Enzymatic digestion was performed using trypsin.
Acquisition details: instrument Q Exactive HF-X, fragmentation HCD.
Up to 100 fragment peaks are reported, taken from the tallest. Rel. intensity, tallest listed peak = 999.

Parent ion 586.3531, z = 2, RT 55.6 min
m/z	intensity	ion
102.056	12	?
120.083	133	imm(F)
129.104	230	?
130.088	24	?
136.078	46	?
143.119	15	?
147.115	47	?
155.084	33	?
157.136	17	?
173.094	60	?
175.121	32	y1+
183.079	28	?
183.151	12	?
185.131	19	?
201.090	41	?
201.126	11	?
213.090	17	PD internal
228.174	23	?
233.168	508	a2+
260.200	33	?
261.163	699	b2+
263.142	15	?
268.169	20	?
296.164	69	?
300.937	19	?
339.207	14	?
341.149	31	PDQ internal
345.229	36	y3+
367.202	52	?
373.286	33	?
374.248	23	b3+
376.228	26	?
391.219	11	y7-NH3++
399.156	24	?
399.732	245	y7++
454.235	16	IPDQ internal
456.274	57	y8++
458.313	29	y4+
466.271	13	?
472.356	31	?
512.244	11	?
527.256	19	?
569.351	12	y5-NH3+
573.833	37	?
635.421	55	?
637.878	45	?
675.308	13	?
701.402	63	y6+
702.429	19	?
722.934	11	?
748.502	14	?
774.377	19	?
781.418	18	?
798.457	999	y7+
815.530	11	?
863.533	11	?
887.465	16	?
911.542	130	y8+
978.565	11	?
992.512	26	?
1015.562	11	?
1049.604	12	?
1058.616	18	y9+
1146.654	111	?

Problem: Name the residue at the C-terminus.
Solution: That is arginine (R).

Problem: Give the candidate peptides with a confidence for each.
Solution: LFIPDQIGLR
Estimated confidence: 99%
Apparently also in the isolation window: EALAVKPADDLYVLIK (3+), giving y1+ 147.115, b2+ 201.090, y2+ 260.200, y3+ 373.286, y4+ 472.356, y5+ 635.421, y6+ 748.502, y7+ 863.533, y8+ 978.565, y9+ 1049.604, y10+ 1146.654